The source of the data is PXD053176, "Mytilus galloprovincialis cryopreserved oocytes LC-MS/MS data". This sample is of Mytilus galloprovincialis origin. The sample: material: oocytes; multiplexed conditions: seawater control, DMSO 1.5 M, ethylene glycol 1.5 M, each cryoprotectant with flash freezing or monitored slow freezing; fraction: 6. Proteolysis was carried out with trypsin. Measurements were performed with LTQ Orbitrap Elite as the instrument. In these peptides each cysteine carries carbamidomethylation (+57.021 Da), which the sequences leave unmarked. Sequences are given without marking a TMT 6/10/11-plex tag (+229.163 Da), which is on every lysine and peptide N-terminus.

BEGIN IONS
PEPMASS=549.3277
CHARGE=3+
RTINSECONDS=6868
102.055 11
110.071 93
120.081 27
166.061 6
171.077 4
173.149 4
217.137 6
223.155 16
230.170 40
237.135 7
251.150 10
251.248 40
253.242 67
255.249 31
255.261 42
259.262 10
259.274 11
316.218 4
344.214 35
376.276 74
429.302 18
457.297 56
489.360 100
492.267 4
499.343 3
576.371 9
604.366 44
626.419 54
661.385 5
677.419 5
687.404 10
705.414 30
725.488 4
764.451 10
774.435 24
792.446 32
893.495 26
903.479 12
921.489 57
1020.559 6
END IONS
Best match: NLFTSEVHLK (confident, 99%)
Calculated mass: 1644.9605 Da | Bonds covered: 9 of 9 | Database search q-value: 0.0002 | Source protein: VWFD domain-containing protein (MGAL_10B042482, A0A8B6HNU7) | Residues: 98-107 | Species: Mytilus galloprovincialis | Precursor neutral mass: 1644.961 Da
Annotated peaks:
* 376.276 = y_1
* 489.360 = y_2
* 626.419 = y_3
* 725.488 = y_4
* 344.214 = b_1
* 457.297 = b_2
* 604.366 = b_3
* 705.414 = b_4
* 792.446 = b_5
* 921.489 = b_6
* 1020.559 = b_7
* 687.404 = b_4-H2O
* 774.435 = b_5-H2O
* 903.479 = b_6-H2O
* 316.218 = a_1
* 429.302 = a_2
* 576.371 = a_3
* 677.419 = a_4
* 764.451 = a_5
* 893.495 = a_6
* 223.155 = int. HL-CO
* 237.135 = int. VH
* 251.150 = int. HL
* 102.055 = imm. E
* 110.071 = imm. H
* 120.081 = imm. F
* 230.170 = whole tag